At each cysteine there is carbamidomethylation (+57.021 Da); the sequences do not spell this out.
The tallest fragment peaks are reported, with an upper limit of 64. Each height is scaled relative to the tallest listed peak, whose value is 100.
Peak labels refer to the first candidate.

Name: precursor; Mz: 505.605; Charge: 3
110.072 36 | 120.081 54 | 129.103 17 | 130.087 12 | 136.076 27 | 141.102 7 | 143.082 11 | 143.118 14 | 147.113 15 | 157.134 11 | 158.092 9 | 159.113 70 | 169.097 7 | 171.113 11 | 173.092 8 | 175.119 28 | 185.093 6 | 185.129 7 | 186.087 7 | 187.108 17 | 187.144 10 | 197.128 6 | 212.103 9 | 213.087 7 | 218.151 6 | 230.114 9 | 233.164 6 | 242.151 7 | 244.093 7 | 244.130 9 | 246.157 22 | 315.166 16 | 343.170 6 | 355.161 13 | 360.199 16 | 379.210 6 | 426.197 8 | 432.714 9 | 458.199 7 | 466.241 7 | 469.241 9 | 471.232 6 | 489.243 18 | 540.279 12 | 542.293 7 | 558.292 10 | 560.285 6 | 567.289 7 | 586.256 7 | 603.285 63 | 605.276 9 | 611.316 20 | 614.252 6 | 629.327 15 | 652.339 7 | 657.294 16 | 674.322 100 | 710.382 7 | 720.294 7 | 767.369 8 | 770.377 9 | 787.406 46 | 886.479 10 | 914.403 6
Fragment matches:
y1	175.119
y2	246.157
y3	360.199
y4	489.243
y5	603.285
y6	674.322
y7	787.406
y8	886.479
b2	187.108
b3	315.166
b6	558.292
b7	629.327
y1-NH3	158.092
y3-NH3	343.170
y4-H2O	471.232
y5-NH3	586.256
y6-NH3	657.294
y7-NH3	770.377
b2-H2O	169.097
b5-H2O	469.241
b6-H2O	540.279
b7-H2O	611.316
b8-H2O	710.382
a2	159.113
int AA	143.082
int AV-CO	143.118
int IA-CO	157.134
int AV	171.113
int TA	173.092
int IA	185.129
int AN	186.087
int QT-H2O	212.103
int QT	230.114
int AAV	242.151
int NE	244.093
int TAA	244.130
Best hit: SVQTAAAVIANENAR
Estimated confidence: 0.99
Modifications: none; Molecular formula: C62H107N21O23; Calculated mass: 1513.7849 Da; Backbone bonds with an ion: 11 of 14; Neutral mass: 1513.793 Da; Order not fixed by the main ion series: S1-V2, T4-A6

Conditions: For digestion, trypsin was used. The data were collected using HCD fragmentation.